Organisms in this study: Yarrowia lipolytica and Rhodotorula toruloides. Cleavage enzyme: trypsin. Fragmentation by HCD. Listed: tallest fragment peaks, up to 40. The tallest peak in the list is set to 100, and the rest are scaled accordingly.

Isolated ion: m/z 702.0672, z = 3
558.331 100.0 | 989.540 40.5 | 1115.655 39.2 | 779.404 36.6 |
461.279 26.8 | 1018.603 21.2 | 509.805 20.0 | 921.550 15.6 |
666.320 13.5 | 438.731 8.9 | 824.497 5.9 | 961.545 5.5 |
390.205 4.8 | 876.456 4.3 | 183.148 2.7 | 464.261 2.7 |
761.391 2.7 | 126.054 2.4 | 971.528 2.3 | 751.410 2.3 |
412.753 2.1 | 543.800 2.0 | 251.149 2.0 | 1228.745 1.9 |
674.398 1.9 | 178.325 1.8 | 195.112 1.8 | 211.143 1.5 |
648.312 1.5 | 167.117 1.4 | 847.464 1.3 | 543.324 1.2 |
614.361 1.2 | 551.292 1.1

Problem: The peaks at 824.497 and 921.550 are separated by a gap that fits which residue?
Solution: Gap of 97.053 observed, consistent with residue mass 97.053 for proline (P).

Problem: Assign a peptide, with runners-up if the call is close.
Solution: HLAAASDLPLPPPPLATVPAR
Match confidence: 99%

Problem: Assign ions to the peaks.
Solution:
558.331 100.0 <y11(2+)> | 989.540 40.5 <b10> | 1115.655 39.2 <y11> | 779.404 36.6 <b8> |
461.279 26.8 <y9(2+)> | 1018.603 21.2 <y10> | 509.805 20.0 <y10(2+)> | 921.550 15.6 <y9> |
666.320 13.5 <b7> | 438.731 8.9 <b9(2+)> | 824.497 5.9 <y8> | 961.545 5.5 <a10> |
390.205 4.8 <b8(2+)> | 876.456 4.3 <b9> | 183.148 2.7 <internal LP-CO> | 464.261 2.7 <b5> |
761.391 2.7 <b8-H2O> | 126.054 2.4 <?> | 971.528 2.3 <b10-H2O> | 751.410 2.3 <a8> |
412.753 2.1 <y8(2+)> | 543.800 2.0 <b11(2+)> | 251.149 2.0 <b2> | 1228.745 1.9 <y12> |
674.398 1.9 <?> | 178.325 1.8 <?> | 195.112 1.8 <internal PP> | 211.143 1.5 <internal LP> |
648.312 1.5 <b7-H2O> | 167.117 1.4 <internal PP-CO> | 847.464 1.3 <?> | 543.324 1.2 <y5> |
614.361 1.2 <y6> | 551.292 1.1 <b6>

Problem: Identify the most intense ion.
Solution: For m/z 558.331, the assignment is y11(2+): the last 11 residues (PPPPLATVPAR), charge 2+.